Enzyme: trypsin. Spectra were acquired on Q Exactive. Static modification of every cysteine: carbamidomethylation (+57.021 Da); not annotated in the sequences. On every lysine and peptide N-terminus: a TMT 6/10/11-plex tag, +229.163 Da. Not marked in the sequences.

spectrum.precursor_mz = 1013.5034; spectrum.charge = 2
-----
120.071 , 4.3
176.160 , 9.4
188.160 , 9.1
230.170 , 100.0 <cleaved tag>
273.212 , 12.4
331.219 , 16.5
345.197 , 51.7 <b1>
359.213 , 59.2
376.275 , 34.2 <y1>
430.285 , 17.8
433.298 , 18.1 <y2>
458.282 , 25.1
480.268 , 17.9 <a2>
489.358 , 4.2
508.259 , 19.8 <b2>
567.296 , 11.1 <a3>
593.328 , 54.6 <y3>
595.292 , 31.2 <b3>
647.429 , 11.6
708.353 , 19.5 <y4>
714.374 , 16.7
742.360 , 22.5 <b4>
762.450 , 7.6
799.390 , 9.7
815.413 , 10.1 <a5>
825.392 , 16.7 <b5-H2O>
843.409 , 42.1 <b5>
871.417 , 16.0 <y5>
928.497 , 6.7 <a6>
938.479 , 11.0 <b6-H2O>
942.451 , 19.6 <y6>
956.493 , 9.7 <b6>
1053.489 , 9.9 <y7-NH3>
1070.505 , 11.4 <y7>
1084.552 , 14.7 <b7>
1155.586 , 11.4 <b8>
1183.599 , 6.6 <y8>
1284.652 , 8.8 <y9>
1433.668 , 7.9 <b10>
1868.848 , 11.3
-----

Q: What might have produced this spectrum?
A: DYSFTIQAYDCGK
Probability correct: 99%

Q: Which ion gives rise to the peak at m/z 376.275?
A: m/z 376.275 is assigned as y1, that is, the last residue (K), charge 1+.

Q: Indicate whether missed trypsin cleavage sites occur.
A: No, none.